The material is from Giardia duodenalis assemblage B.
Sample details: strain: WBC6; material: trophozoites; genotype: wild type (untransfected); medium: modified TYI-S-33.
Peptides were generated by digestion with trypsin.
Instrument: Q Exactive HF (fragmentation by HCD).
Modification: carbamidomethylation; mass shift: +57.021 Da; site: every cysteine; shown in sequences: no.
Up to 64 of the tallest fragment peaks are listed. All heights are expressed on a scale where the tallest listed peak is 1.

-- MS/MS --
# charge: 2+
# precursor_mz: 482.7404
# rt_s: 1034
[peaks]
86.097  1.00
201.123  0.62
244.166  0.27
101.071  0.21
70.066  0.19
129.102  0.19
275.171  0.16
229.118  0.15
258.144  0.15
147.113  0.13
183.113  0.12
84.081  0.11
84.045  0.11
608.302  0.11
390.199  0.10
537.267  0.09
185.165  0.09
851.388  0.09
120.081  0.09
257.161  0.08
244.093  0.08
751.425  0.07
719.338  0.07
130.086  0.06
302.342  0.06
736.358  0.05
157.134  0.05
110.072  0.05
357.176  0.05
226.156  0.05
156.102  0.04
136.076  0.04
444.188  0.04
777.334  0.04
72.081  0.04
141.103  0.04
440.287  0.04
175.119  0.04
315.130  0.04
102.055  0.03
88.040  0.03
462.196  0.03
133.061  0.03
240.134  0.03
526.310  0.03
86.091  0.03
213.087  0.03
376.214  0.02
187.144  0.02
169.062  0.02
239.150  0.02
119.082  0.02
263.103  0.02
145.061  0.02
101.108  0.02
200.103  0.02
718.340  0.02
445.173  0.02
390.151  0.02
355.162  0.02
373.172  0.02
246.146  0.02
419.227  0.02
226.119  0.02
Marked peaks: {"147.11": "y1 +K", "275.17": "y2 +Q", "390.20": "y3 +D", "537.27": "y4 +F", "608.30": "y5 +A", "736.36": "y6 +Q", "851.39": "y7 +D", "229.12": "b2 +LD", "357.18": "b3 +Q", "129.10": "y1-H2O", "130.09": "y1-NH3", "257.16": "y2-H2O", "258.14": "y2-NH3", "373.17": "y3-NH3", "719.34": "y6-NH3", "201.12": "a2", "200.10": "int(QA)", "244.09": "int(DQ)", "263.10": "int(FD)", "315.13": "int(DQA)", "462.20": "int(DQAF)", "84.05": "imm Q-NH3", "84.08": "imm K-NH3", "86.10": "imm L/I", "88.04": "imm D", "101.07": "imm Q", "101.11": "imm K", "120.08": "imm F"}
Putative peptide: LDQAFDQK [almost certain, 99%]
Chemical formula: C42H65N11O15
Calculated mass: 963.4662 Da
Intensity explained: 69%
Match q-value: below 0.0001
Protein match: Putative annexin repeat protein (QR46_3708, A0A132NQN7)
Position in protein: 177-184
Species: Giardia duodenalis
Residues the ladder does not order: none